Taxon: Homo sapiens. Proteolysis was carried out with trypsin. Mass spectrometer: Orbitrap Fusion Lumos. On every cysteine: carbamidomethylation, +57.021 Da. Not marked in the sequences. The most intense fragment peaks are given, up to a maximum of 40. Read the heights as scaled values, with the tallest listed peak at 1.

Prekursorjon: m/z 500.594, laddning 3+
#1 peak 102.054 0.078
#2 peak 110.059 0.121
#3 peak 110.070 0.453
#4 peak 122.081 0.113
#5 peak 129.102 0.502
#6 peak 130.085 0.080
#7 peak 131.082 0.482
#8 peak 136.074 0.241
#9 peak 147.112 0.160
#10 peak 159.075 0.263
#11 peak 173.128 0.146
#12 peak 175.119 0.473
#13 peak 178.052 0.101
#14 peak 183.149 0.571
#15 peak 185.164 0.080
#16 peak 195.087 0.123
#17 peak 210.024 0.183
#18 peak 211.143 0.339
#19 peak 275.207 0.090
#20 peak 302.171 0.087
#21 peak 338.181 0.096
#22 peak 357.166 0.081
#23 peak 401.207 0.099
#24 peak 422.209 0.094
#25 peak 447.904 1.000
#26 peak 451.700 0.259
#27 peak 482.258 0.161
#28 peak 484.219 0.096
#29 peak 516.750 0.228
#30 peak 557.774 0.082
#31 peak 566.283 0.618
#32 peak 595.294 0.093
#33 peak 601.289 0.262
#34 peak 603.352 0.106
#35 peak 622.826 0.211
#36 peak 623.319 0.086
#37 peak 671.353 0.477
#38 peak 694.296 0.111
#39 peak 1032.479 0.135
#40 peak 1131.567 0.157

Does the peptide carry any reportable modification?
None to report.

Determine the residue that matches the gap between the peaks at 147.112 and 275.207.
Observed 128.095, residue mass 128.095, matched to lysine (K).

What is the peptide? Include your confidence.
- SAPIVGDQEQAEKK, probability 99%

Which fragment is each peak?
| m/z | ion |
|---|---|
| 102.054 | imm E |
| 129.102 | y1-18 |
| 130.085 | y1-17 |
| 131.082 | a2 |
| 147.112 | y1 |
| 159.075 | b2 |
| 275.207 | y2 |
| 302.171 | y5^2+ |
| 422.209 | y7-17^2+ |
| 447.904 | y12^3+ |
| 482.258 | int(PIVGD) |
| 516.750 | y9^2+ |
| 557.774 | y10-17^2+ |
| 566.283 | y10^2+ |
| 603.352 | y5 |
| 622.826 | y11^2+ |
| 671.353 | y12^2+ |
| 1032.479 | y9 |
| 1131.567 | y10 |